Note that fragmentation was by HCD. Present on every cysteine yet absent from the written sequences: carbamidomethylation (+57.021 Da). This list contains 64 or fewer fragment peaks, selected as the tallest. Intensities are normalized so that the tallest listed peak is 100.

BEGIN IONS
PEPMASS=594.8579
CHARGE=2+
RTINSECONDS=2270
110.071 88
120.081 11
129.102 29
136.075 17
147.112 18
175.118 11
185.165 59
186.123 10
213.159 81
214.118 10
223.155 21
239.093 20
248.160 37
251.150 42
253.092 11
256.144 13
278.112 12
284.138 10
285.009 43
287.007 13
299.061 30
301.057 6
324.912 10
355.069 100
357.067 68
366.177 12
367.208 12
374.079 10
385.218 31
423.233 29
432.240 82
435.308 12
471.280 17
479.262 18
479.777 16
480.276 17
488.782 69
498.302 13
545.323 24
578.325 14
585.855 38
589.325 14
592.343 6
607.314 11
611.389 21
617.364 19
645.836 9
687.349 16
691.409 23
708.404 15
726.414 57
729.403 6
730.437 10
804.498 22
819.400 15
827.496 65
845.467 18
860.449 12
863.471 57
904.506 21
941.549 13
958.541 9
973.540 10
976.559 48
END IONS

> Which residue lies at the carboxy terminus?
The residue is lysine (K).

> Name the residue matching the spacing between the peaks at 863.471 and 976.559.
The spacing of 113.088 matches leucine or isoleucine (L/I), whose residue mass is 113.084.

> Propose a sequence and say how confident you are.
VLLHDIIHTK [0.99]

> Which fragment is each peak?
147.112 → y1
248.160 → y2
385.218 → y3
498.302 → y4
611.389 → y5
726.414 → y6
863.471 → y7
432.240 → y7^2
976.559 → y8
488.782 → y8^2
545.323 → y9^2
213.159 → b2
578.325 → b5
691.409 → b6
804.498 → b7
941.549 → b8
471.280 → b8^2
129.102 → y1-H2O
367.208 → y3-H2O
708.404 → y6-H2O
845.467 → y7-H2O
423.233 → y7-H2O^2
958.541 → y8-H2O
479.777 → y8-H2O^2
185.165 → a2
585.855 → prec-H2O^2
223.155 → internal-LH-CO
251.150 → internal-LH
253.092 → internal-HD
366.177 → internal-LHD
479.262 → internal-LLHD
110.071 → immonium H
480.276 → y8-H2O^2 isotope

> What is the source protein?
Cyclin-dependent kinase 14 (CDK14, O94921), residues 194 to 203; it is shared, with other genes numbering 1.

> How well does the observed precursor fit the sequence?
The expected m/z is 594.8586, making the error -1.2 ppm.

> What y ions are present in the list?
y1, y2, y3, y4, y5, y6, y7, y8 and y9.